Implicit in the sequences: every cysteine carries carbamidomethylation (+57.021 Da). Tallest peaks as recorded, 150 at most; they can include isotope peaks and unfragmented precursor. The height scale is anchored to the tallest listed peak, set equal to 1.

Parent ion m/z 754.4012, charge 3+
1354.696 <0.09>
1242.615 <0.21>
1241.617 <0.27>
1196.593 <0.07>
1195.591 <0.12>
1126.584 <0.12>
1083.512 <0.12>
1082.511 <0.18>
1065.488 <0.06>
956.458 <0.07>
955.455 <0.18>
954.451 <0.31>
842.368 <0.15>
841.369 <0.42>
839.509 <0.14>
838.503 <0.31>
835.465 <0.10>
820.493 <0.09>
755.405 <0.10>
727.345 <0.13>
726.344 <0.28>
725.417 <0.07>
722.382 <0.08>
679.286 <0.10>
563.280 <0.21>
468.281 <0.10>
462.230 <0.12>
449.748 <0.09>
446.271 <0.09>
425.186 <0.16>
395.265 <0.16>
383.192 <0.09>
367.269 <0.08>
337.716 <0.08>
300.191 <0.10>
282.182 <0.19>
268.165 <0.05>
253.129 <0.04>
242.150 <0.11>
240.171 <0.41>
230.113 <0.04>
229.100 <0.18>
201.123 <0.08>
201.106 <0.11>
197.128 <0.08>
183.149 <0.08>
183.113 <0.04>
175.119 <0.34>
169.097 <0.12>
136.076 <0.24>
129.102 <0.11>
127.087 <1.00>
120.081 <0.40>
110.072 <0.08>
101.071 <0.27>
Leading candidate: IPALLTTQPMLQLDYTATDR
Probability: 99%
Other candidates: none
PTMs: none
Formula: C100H165N25O32S
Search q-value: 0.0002
Protein match: Fatty acid synthase (FASN, F7DDN1)
Taxon: Equus caballus
Stretches of unproven order: I1-A3, L5-Q8, P9-M10, A17-D19
Ion assignments: [(175.119, "y1"), (462.230, "y4"), (563.280, "y5"), (726.344, "y6"), (841.369, "y7"), (954.451, "y8"), (1082.511, "y9"), (1195.591, "y10"), (282.182, "b3"), (395.265, "b4"), (838.503, "b8"), (1065.488, "y9-17"), (820.493, "b8-18"), (183.149, "a2"), (367.269, "a4"), (101.071, "immonium Q"), (136.076, "immonium Y"), (727.345, "y6 iso1"), (839.509, "b8 iso1"), (842.368, "y7 iso1"), (955.455, "y8 iso1"), (956.458, "y8 iso2"), (1083.512, "y9 iso1"), (1196.593, "y10 iso1")]

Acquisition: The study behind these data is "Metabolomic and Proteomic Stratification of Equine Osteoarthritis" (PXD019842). The specimen is from Equus caballus. Synovial fluid from horses with varying osteoarthritis severity was analysed by label-free proteomics, both native and after ProteoMiner depletion. The study aims to find protein markers that stratify osteoarthritis severity. The sample: material: synovial fluid; extract: ProteoMiner depleted. Digest: trypsin. Run on Q Exactive.